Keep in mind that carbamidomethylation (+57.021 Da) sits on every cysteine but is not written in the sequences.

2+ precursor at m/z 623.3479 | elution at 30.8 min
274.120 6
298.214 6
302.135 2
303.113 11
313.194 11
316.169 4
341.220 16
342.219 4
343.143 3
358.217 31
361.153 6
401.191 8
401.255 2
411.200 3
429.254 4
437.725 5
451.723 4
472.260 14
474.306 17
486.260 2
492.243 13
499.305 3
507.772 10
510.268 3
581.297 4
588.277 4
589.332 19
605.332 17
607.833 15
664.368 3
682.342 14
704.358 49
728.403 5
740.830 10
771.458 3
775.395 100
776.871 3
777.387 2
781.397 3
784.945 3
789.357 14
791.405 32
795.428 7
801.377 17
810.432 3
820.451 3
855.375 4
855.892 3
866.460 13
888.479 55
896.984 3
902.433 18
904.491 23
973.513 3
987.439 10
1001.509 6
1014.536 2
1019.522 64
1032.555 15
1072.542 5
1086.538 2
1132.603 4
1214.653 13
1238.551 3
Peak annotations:
ion	m/z
y4	474.306
y5 +D	589.332
y6 +N[Deamidated]	704.358
y7 +A	775.395
y8 +L	888.479
y9 +M	1019.522
y9^2	510.268
y10 +L	1132.603
b3 +LLM	358.217
y9-H2O	1001.509
DVS internal	302.135
MLA internal	316.169
LMLA internal	429.254
Proposed sequence: LLMLAN[Deamidated]DVSLR 0.99
PTMs: deamidation on N6
Calculated monoisotopic mass: 1244.6799 Da
Precursor mass error: +1.1 ppm
Share of listed intensity explained: 47%
Bonds covered: 7 of 10
From protein: Fumarylacetoacetate hydrolase (MXAN_6349, Q1CYQ0)
Location: 164-174
Precursor neutral mass: 1244.681 Da

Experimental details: Sample from Myxococcus xanthus DK 1622. Recorded for this sample: strain: DK1622 background; material: cells. Protein digestion was performed with trypsin. The spectra come from Orbitrap Exploris 480, and fragmentation was by HCD.